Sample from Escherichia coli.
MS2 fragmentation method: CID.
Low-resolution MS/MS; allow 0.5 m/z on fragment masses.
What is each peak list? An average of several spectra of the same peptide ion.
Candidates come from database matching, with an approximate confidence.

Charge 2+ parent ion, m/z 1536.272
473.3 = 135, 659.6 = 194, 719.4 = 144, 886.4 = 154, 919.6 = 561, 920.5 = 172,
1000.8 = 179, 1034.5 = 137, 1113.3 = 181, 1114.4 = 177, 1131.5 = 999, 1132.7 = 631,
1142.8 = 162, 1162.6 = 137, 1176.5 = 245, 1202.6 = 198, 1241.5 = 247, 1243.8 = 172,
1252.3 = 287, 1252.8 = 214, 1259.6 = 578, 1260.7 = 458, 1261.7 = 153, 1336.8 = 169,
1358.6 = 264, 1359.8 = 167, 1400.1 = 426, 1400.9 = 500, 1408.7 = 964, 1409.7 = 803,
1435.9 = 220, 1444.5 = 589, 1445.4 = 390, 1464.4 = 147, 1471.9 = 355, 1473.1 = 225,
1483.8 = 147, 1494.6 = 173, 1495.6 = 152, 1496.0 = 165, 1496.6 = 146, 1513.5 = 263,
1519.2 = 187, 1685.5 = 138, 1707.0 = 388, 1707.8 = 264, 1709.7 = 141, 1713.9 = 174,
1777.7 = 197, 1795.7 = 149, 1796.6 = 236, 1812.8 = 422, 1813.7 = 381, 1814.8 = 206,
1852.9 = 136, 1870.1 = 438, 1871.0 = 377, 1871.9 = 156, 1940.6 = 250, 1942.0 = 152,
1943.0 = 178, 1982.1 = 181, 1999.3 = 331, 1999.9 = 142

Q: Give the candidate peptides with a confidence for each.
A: LAAPSEYNQVEYFSNVKPDLFADVINK
Chance of being right: 99%

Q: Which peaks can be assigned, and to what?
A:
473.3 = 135 y4, 659.6 = 194 ?, 719.4 = 144 ?, 886.4 = 154 ?, 919.6 = 561 y8, 920.5 = 172 y8 iso1,
1000.8 = 179 ?, 1034.5 = 137 y9, 1113.3 = 181 ?, 1114.4 = 177 ?, 1131.5 = 999 y10, 1132.7 = 631 y10 iso1,
1142.8 = 162 ?, 1162.6 = 137 ?, 1176.5 = 245 ?, 1202.6 = 198 b11, 1241.5 = 247 ?, 1243.8 = 172 ?,
1252.3 = 287 y21^2, 1252.8 = 214 ?, 1259.6 = 578 y11, 1260.7 = 458 y11 iso1, 1261.7 = 153 ?, 1336.8 = 169 ?,
1358.6 = 264 y12, 1359.8 = 167 ?, 1400.1 = 426 ?, 1400.9 = 500 ?, 1408.7 = 964 y24^2, 1409.7 = 803 ?,
1435.9 = 220 ?, 1444.5 = 589 y25^2, 1445.4 = 390 ?, 1464.4 = 147 ?, 1471.9 = 355 ?, 1473.1 = 225 ?,
1483.8 = 147 ?, 1494.6 = 173 b13-H2O, 1495.6 = 152 ?, 1496.0 = 165 ?, 1496.6 = 146 ?, 1513.5 = 263 ?,
1519.2 = 187 ?, 1685.5 = 138 ?, 1707.0 = 388 y15, 1707.8 = 264 y15 iso1, 1709.7 = 141 ?, 1713.9 = 174 b15,
1777.7 = 197 ?, 1795.7 = 149 b16-NH3, 1796.6 = 236 ?, 1812.8 = 422 b16, 1813.7 = 381 b16 iso1, 1814.8 = 206 ?,
1852.9 = 136 y16-NH3, 1870.1 = 438 y16, 1871.0 = 377 y16 iso1, 1871.9 = 156 ?, 1940.6 = 250 ?, 1942.0 = 152 ?,
1943.0 = 178 ?, 1982.1 = 181 ?, 1999.3 = 331 y17, 1999.9 = 142 ?

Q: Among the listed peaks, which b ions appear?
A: b11, b15 and b16.